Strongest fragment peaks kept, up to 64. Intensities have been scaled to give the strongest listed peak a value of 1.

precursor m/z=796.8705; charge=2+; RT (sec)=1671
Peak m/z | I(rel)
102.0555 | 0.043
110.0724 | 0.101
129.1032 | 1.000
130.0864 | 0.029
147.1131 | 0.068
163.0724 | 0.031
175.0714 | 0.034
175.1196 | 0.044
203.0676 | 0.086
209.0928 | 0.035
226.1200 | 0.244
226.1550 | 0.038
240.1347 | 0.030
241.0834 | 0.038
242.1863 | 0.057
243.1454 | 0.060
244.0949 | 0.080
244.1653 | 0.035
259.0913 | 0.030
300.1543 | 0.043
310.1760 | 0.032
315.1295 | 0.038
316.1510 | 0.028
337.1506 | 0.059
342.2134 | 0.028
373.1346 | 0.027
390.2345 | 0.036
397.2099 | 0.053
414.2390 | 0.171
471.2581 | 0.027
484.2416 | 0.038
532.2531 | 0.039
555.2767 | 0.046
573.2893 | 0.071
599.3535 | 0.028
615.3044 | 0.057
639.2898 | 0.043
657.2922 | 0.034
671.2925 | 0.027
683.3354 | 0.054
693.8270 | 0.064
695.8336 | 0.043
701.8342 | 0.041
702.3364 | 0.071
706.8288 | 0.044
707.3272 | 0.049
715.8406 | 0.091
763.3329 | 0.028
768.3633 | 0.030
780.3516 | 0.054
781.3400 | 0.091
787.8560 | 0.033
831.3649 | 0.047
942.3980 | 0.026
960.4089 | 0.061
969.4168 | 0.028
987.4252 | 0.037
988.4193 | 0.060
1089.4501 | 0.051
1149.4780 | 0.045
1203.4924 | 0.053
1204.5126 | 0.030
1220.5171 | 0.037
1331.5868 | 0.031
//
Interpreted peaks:
163.07	y2
390.23	y4
1149.48	y10
639.29	y11^2
695.83	y12^2
203.07	b2
316.15	b3
573.29	b5
702.34	b6
831.36	b7
960.41	b8
1089.45	b9
1203.49	b10
1331.59	b11
715.84	b12^2
615.30	y6-H2O
555.28	b5-H2O
942.40	b8-H2O
657.29	b11-H2O^2
706.83	b12-H2O^2
707.33	b12-NH3^2
175.07	a2
787.86	p-H2O^2
342.21	int(NKV)
373.13	int(EEN)
102.06	imm. E
Assignment: SDIKEEEEENKVSG [0.99]
PTMs: none
Calculated mass: 1591.7213 Da
Precursor mass error: +3.2 ppm
Intensity explained: 29%
Neutral mass: 1591.726 Da
Residues whose order the peaks leave open: S1-D2, S13-G14

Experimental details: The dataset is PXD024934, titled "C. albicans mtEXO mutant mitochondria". Species of origin: Candida albicans. Experimental condition: material: isolated mitochondria; extract: FASP trypsin digest. The proteins underwent trypsin digestion. Spectra were recorded on LTQ Orbitrap Elite using HCD fragmentation.